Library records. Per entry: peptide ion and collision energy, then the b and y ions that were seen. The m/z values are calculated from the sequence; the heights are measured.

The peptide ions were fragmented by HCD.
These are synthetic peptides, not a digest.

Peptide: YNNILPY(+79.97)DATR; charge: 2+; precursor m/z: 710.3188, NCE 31
175.119 = 50 "y1"
276.167 = 10 "y2"
278.114 = 340 "b2"
347.204 = 70 "y3"
392.156 = 340 "b3"
401.660 = 50 "y6^2+"
458.202 = 30 "y7^2+"
462.231 = 10 "y4"
505.241 = 140 "b4"
618.325 = 30 "b5"
705.260 = 20 "y5"
802.313 = 999 "y6"
915.397 = 779 "y7"
1028.481 = 100 "y8"
1142.524 = 90 "y9"

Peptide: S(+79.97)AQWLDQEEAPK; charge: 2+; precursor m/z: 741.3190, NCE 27
147.113 = 20 "y1"
239.043 = 20 "b2"
244.166 = 260 "y2"
315.203 = 120 "y3"
367.101 = 240 "b3"
444.245 = 50 "y4"
553.181 = 70 "b4"
558.272 = 40 "y9^2+"
573.288 = 50 "y5"
622.301 = 40 "y10^2+"
666.265 = 30 "b5"
701.346 = 110 "y6"
816.373 = 460 "y7"
929.457 = 529 "y8"
1115.537 = 999 "y9"

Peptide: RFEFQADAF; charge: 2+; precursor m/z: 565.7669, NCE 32
166.086 = 529 "y1"
237.123 = 160 "y2"
304.177 = 20 "b2"
354.677 = 100 "b5^2+"
390.195 = 30 "b6^2+"
433.219 = 210 "b3"
580.288 = 270 "b4"
708.346 = 320 "b5"
779.383 = 120 "b6"
894.410 = 999 "b7"
965.448 = 280 "b8"

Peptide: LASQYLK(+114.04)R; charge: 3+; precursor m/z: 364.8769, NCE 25
175.119 = 190 "y1"
185.128 = 340 "b2"
265.674 = 30 "y3^2+"
272.160 = 30 "b3"
347.206 = 60 "y4^2+"
400.219 = 180 "b4"
411.235 = 80 "y5^2+"
417.257 = 729 "y2"
454.751 = 210 "y6^2+"
490.270 = 180 "y7^2+"
530.341 = 619 "y3"
563.282 = 90 "b5"
693.404 = 999 "y4"
821.463 = 100 "y5"
908.495 = 20 "y6"

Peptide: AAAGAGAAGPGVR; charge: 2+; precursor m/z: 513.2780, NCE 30
143.081 = 300 "b2"
175.119 = 40 "y1"
214.119 = 110 "b3"
271.140 = 320 "b4"
314.182 = 180 "y7^2+"
342.177 = 140 "b5"
342.693 = 20 "y8^2+"
378.212 = 40 "y9^2+"
399.199 = 140 "b6"
406.722 = 30 "y10^2+"
428.262 = 140 "y4"
442.241 = 140 "y11^2+"
470.236 = 90 "b7"
477.759 = 10 "y12^2+"
485.283 = 490 "y5"
541.273 = 30 "b8"
556.320 = 529 "y6"
627.357 = 240 "y7"
684.379 = 999 "y8"
755.416 = 240 "y9"
812.437 = 480 "y10"
883.474 = 240 "y11"